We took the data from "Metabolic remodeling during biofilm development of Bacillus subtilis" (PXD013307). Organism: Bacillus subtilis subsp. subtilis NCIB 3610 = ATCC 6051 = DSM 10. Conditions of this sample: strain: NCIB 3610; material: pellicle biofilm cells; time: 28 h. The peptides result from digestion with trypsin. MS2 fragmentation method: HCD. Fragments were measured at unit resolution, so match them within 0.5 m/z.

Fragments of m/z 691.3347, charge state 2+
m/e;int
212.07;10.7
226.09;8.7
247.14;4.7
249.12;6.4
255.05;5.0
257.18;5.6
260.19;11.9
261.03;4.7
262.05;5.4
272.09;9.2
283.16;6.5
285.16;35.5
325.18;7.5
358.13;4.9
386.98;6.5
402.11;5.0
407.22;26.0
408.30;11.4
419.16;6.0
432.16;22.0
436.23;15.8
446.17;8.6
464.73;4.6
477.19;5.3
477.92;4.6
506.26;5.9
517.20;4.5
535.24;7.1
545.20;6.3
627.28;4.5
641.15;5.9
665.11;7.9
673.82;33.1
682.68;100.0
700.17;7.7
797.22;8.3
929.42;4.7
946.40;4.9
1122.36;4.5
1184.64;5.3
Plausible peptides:
* QNGERDFVFNR [secure, 99%]
Calculated mass: 1380.6535 Da | Mass error: +1.0 ppm | Explained intensity: 44% | Backbone bonds with an ion: 6 of 10 | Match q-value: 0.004 | Protein match: Uncharacterized sugar kinase YdjE (ydjE, O34768) | Position in protein: 99-109 | Protein's organism: Bacillus subtilis | Observed mass: 1380.655 Da | Order not shown by the fragments: N2-E4, F9-R11
Fragment ions: 226.09 = b2-NH3; 272.09 = a3 or y2-NH3; 283.16 = b3-NH3; 419.16 = y3-NH3; 436.23 = y3; 477.19 = y7²⁺; 517.20 = y4-H2O; 535.24 = y4; 627.28 = y10²⁺; 682.68 = precursor-H2O²⁺; 700.17 = b6; 797.22 = y6; 929.42 = b8-NH3; 946.40 = b8; 1122.36 = y9-NH3